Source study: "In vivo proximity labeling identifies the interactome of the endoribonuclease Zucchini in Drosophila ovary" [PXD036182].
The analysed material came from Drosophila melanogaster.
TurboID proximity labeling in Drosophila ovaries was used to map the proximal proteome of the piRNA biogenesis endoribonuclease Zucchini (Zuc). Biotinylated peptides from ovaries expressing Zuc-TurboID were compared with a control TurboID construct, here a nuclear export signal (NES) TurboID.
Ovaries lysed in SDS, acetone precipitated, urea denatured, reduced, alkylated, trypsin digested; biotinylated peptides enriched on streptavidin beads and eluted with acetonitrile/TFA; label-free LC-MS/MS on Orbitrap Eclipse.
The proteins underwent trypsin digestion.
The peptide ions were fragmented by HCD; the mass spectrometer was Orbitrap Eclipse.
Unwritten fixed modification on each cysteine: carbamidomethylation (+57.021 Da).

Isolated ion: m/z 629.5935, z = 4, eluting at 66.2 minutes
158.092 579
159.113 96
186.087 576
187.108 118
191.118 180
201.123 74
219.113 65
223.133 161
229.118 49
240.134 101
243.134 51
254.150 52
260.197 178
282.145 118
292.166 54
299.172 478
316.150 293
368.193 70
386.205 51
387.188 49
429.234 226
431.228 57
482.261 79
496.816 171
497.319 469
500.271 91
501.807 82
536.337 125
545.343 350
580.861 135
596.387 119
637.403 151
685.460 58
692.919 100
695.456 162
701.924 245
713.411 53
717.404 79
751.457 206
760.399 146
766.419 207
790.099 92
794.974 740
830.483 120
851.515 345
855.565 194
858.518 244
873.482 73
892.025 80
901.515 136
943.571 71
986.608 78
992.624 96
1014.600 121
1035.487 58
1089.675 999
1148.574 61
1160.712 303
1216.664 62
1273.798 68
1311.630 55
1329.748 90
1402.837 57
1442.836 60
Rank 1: FACFERTVELLYKYVVPKPR
Conf.: 0.90
Next best: none in contention
PTMs: only the fixed ones; Theoretical neutral mass: 2514.3457 Da; Precursor mass error: -0.3 ppm; Intensity explained: 20%; Protein match: Phosphate carrier protein, mitochondrial (Mpcp2, Q9XZE4); Location: 232-251; Precursor neutral mass: 2514.345 Da
Peak labels: {"y1-NH3": 158.09, "y4": 497.32, "y7": 858.52, "y18+++": 766.42, "a2": 191.12, "y6": 695.46, "y5": 596.39, "y19+++": 790.10, "y8": 986.61, "b2": 219.11}
Apparently also in the isolation window: NAISVEIAPHGLLQAILK (3+), giving b2 186.09, y2 260.20, b3 299.17, b4 386.21, y6 685.46, y8 855.57, y9 992.62, y10 1089.68, y11 1160.71, y12 1273.80, y13 1402.84